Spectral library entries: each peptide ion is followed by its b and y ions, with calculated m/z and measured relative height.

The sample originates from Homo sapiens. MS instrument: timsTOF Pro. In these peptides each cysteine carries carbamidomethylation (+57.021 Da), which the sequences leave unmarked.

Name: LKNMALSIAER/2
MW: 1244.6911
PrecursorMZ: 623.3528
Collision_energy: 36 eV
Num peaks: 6
558.307 100 b5
575.315 52 y5
688.399 56 y6
759.436 75 y7
890.476 55 y8
1004.519 38 y9

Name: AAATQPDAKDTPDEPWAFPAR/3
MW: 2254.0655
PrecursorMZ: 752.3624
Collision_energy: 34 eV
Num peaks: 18
175.119 6 y1
343.209 53 y3
422.727 53 y7(2+)
443.225 25 b5
485.235 63 b10(2+)
490.277 35 y4
561.314 43 y5
643.812 68 y11(2+)
747.394 12 y6
765.373 51 y13(2+)
800.891 25 y14(2+)
844.446 39 y7
858.405 31 y15(2+)
883.405 34 b17(2+)
906.931 100 y16(2+)
970.961 45 y17(2+)
1057.003 6 y19(2+)
1167.564 14 b12

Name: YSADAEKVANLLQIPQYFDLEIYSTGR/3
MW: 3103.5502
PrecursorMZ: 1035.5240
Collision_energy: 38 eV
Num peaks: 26
420.220 30 y4
581.791 85 b11(2+)
583.283 18 y5
637.246 34 b6
638.333 69 b12(2+)
696.367 68 y6
702.362 55 b13(2+)
758.904 100 b14(2+)
765.341 59 b7
794.886 79 y13(2+)
825.410 52 y7
915.457 66 y15(2+)
935.447 43 b9
938.494 37 y8
952.991 17 b17(2+)
971.999 30 y16(2+)
1049.490 31 b10
1053.521 7 y9
1085.563 60 y18(2+)
1162.574 34 b11
1200.589 50 y10
1205.102 41 b21(2+)
1275.658 53 b12
1403.717 41 b13
1516.801 46 b14
1588.764 7 y13

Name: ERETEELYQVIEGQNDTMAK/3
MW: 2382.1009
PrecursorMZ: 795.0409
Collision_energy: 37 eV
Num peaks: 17
497.219 95 y9(2+)
525.741 76 b8(2+)
553.761 100 y10(2+)
589.770 89 b9(2+)
639.304 91 b10(2+)
645.284 67 b5
679.308 43 y6
695.846 86 b11(2+)
760.367 55 b12(2+)
774.326 38 b6
807.367 8 y7
864.388 67 y8
887.411 63 b7
993.431 76 y9
1050.474 28 b8
1106.515 45 y10
1178.532 7 b9

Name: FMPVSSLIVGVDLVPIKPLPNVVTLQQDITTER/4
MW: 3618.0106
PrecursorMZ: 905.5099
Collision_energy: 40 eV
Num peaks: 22
279.116 82 b2
405.209 72 y3
431.717 97 y7(2+)
506.257 94 y4
562.269 67 b5
602.812 53 y10(2+)
619.341 61 y5
649.301 74 b6
734.368 58 y6
862.427 100 y7
875.470 90 b8
912.497 87 y16(2+)
974.538 28 b9
990.485 84 y8
1003.592 51 b19(2+)
1081.613 62 y19(2+)
1103.569 36 y9
1131.147 78 y20(2+)
1204.617 47 y10
1208.208 51 b23(2+)
1245.202 97 y22(2+)
1303.685 24 y11

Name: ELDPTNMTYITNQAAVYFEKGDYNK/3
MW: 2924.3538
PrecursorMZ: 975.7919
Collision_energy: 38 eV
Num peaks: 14
261.156 100 y2
358.161 50 b3
667.325 62 y11(2+)
801.345 42 b7
874.418 50 y15(2+)
902.392 50 b8
1000.473 44 y8
1012.492 54 y17(2+)
1063.016 69 y18(2+)
1163.537 7 y9
1185.557 43 y20(2+)
1284.607 40 y22(2+)
1333.642 43 y11
1342.121 49 y23(2+)

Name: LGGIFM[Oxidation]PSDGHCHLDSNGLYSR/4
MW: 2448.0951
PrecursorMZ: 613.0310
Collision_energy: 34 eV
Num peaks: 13
425.214 100 y3
538.298 70 y4
581.286 68 y10(2+)
595.320 68 y5
709.363 56 y6
758.341 73 y13(2+)
796.395 47 y7
815.855 80 y14(2+)
859.371 56 y15(2+)
907.897 59 y16(2+)
911.422 43 y8
1024.506 32 y9
1161.565 59 y10

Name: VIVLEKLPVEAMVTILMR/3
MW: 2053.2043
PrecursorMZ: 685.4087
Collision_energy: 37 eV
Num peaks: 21
213.160 71 b2
312.228 50 b3
419.243 50 y3
446.797 91 b8(2+)
532.328 100 y4
554.355 54 b5
560.852 90 b10(2+)
596.371 59 b11(2+)
630.346 75 y11(2+)
633.375 91 y5
732.444 64 y6
750.936 67 y13(2+)
795.534 84 b7
863.484 90 y7
892.587 28 b8
934.521 37 y8
991.655 70 b9
1063.564 18 y9
1191.735 63 b11
1259.685 43 y11
1372.769 19 y12

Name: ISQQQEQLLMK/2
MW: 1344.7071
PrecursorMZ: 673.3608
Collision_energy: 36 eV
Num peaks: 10
278.153 49 y2
391.237 63 y3
504.321 78 y4
632.380 100 y5
761.423 70 y6
842.400 31 b7
889.481 40 y7
955.484 31 b8
1017.540 15 y8
1199.609 38 b10

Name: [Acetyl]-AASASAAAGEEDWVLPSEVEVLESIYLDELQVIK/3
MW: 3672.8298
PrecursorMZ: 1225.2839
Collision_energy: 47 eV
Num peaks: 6
487.324 33 y4
572.267 25 b7
600.408 62 y5
643.305 100 b8
957.562 82 y8
958.411 66 b11